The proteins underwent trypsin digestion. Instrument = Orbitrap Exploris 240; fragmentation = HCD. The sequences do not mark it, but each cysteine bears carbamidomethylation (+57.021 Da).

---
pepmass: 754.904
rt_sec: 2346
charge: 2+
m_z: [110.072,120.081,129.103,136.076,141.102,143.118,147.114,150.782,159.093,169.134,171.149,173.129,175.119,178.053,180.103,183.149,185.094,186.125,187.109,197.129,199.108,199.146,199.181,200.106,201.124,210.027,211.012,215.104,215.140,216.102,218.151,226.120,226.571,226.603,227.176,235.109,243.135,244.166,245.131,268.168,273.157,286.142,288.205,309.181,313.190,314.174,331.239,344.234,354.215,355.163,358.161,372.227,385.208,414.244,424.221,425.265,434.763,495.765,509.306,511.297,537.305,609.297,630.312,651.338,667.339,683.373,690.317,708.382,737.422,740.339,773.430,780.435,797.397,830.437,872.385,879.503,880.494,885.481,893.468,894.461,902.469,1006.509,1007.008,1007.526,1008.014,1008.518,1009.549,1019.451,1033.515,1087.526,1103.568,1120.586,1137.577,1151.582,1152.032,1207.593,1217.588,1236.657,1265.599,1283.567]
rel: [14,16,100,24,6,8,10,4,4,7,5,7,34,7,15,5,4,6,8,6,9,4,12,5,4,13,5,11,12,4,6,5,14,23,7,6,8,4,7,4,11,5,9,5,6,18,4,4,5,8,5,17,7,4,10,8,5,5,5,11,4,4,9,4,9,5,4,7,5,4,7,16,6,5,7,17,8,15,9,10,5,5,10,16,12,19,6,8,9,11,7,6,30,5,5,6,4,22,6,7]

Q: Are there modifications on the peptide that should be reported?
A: None to report.

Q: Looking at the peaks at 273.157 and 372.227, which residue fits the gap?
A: Subtraction gives 99.070, which matches the residue mass of valine (V) (99.068).

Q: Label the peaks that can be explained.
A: 175.119 (y1), 1137.577 (y9), 136.076 (imm Y), 1236.657 (y10), 1008.518 (y8), 372.227 (b4), 879.503 (y7), 780.435 (y6), 273.157 (b3), 630.312 (b6), 667.339 (y5), 495.765 (y8-H2O++), 354.215 (b4-H2O), 358.161 (int(VEE))

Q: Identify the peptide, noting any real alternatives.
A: SGKVEEVLSLYER
Confidence: almost certain

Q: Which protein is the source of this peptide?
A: Pentatricopeptide repeat-containing protein At5g46580, chloroplastic (At5g46580, Q9LS25), residues 269 to 281.